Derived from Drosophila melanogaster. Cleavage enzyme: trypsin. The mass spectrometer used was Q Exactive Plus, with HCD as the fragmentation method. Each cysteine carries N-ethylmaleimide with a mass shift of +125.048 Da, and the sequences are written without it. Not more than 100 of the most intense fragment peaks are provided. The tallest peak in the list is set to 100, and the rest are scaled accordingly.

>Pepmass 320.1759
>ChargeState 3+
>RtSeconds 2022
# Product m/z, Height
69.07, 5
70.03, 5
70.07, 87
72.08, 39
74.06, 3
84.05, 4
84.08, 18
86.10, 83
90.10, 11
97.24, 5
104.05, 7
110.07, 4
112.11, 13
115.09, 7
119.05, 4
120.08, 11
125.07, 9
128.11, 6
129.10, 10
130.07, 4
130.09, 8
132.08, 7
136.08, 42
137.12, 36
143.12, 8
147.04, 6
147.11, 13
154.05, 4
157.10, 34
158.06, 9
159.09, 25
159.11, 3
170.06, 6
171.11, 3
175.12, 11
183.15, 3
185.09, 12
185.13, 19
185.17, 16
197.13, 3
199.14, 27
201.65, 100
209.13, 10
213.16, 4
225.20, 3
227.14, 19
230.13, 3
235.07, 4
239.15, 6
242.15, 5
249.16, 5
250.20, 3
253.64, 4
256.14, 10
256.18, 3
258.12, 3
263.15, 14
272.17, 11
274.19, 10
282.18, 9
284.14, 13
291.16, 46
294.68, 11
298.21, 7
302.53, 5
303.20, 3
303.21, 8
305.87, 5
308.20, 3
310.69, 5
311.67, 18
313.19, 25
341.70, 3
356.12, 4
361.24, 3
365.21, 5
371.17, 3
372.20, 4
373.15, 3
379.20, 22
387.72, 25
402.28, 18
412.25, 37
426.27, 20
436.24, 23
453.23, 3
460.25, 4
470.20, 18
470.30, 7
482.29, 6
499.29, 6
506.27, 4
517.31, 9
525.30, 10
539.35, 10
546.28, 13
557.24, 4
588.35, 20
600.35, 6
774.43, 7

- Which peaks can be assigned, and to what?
  70.07 -> imm P, 72.08 -> imm V, 74.06 -> y1++, 84.08 -> imm K-NH3, 129.10 -> y1-H2O+, 130.09 -> y1-NH3+, 147.11 -> y1+, 157.10 -> a2+, 159.09 -> imm W, 185.09 -> b2+, 201.65 -> y3++, 291.16 -> y7+++, 294.68 -> y5++, 303.21 -> y2+, 371.17 -> b3+, 373.15 -> internal WAD, 379.20 -> y6-NH3++, 387.72 -> y6++, 402.28 -> y3+, 436.24 -> y7++, 470.20 -> internal PWAD, 517.31 -> y4+, 557.24 -> b5+, 588.35 -> y5+, 774.43 -> y6+

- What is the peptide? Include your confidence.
  SPWADVRK - firm